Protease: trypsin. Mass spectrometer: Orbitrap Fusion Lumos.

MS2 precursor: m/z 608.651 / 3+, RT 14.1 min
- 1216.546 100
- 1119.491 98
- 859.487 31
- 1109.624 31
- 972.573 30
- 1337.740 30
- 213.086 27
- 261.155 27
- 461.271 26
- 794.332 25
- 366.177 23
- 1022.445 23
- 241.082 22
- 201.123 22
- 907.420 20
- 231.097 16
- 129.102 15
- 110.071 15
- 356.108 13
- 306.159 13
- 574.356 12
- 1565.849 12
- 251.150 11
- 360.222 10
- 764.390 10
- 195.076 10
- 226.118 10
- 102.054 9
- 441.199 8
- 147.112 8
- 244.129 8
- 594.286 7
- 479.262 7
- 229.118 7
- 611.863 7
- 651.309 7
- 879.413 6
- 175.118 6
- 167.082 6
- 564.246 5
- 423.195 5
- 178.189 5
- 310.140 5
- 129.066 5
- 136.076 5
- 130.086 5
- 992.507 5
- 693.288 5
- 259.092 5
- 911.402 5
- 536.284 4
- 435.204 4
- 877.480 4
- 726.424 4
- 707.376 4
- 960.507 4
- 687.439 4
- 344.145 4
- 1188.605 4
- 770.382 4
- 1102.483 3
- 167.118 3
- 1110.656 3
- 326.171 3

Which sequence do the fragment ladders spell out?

Precursor record: m/z 608.651 | charge 3+ | neutral mass 1822.931 Da.

We read the y series from the C-terminus, starting from water plus a proton (19.018):
y1 147.112: +128.094 = K
y2 261.155: +114.043 = N
y3 360.222: +99.067 = V
y4 461.271: +101.049 = T
y5 574.356: +113.085 = L/I
y6 687.439: +113.083 = L/I
y8 859.487: +172.048 = a gap, perhaps D + G
y9 972.573: +113.086 = L/I
y10 1109.624: +137.051 = H
y12 1337.740: +228.116 = a gap, perhaps D + L/I, or E + V
y14 1565.849: +228.109 = a gap, perhaps D + L/I, or E + V, or M + P
Subtract the last y ion from the whole peptide (MH+): 258.09 = possibly E + E

These singly charged ions give only part of the sequence: <258.09><228.109><228.116>HL<172.048>LLTVNK. Each L may be isoleucine.

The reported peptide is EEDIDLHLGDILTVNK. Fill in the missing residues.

EE weighs 258.085, for the gap of 258.09.
DI weighs 228.111, for the gap of 228.109.
DL weighs 228.111, for the gap of 228.116.
GD weighs 172.048, for the gap of 172.048.
Its calculated mass is 1822.931 Da, and the precursor gives 1822.931.

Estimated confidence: confident, 99%
Explained peaks: 147.112 (y1); 261.155 (y2); 360.222 (y3); 461.271 (y4); 574.356 (y5); 687.439 (y6); 859.487 (y8); 972.573 (y9); 1109.624 (y10); 611.863 (y11(2+)); 1337.740 (y12); 1565.849 (y14); 259.092 (b2); 129.102 (y1-H2O); 130.086 (y1-NH3); 244.129 (y2-NH3); 241.082 (b2-H2O); 356.108 (b3-H2O); 1119.491 (b10-H2O); 102.054 (a1); 231.097 (a2); 201.123 (int TV); 229.118 (int DI); 251.150 (int LH); 344.145 (int DID); 366.177 (int DLH); 423.195 (int HLGD); 479.262 (int IDLH); 110.071 (immonium H)